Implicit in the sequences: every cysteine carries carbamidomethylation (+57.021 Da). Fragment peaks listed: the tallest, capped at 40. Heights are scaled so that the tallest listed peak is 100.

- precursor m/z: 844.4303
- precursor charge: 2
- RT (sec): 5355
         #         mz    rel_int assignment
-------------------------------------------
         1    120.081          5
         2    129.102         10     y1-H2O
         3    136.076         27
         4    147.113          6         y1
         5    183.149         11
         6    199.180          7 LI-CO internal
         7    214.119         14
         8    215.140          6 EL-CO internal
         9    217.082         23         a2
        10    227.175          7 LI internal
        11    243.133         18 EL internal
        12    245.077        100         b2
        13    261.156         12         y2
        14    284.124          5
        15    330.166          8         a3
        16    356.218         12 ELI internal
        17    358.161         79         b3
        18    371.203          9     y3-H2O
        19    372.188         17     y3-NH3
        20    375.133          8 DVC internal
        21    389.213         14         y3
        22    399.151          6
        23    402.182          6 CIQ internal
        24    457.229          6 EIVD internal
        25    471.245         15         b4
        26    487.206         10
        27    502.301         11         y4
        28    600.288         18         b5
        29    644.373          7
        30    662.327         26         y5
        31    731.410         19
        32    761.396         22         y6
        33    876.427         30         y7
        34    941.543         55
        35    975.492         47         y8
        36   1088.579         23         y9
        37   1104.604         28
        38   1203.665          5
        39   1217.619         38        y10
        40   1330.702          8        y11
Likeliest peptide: DELIEIVDVCIQNK
Certainty: 99%
Formula: C72H122N18O26S; Theoretical neutral mass: 1686.8498 Da; Precursor error: -2.2 ppm; Share of listed intensity explained: 75%; Bonds covered: 12 of 13; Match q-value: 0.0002; Stretches of unproven order: D1-E2

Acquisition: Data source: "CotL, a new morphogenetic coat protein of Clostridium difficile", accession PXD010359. The sample analysed here came from Clostridioides difficile 630. Conditions of this sample: strain: 630; material: spores; extract: total spore proteins, urea 8 M. Proteins were cut into peptides with trypsin. Instrument: Q Exactive HF (fragmentation by HCD).